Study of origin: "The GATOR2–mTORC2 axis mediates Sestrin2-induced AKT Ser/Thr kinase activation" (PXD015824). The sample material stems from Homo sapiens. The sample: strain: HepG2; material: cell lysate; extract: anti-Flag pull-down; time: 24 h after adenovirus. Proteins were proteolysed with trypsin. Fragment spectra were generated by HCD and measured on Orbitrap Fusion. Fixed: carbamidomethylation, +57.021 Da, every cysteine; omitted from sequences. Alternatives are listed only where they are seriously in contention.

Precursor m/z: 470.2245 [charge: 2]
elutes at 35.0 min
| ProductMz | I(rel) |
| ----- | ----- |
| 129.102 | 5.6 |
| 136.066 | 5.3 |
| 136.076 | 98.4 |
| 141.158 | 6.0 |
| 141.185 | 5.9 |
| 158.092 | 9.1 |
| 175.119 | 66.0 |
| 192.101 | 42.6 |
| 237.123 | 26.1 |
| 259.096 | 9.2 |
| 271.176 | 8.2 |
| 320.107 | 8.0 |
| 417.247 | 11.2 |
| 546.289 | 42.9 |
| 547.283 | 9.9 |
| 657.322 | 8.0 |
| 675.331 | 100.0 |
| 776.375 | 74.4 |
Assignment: YTEEIER (99%)
PTMs: none; Calculated monoisotopic mass: 938.4345 Da; Mass error: -0.1 ppm; Intensity explained: 81%; Bond coverage: 5 of 6; Taxon: Homo sapiens; Observed mass: 938.434 Da; Termini: one end was not made by the enzyme
Fragment annotation: 175.119 is y(1), 417.247 is y(3), 546.289 is y(4), 675.331 is y(5), 776.375 is y(6), 158.092 is y(1)-NH3, 657.322 is y(5)-H2O, 237.123 is a(2), 136.076 is immonium Y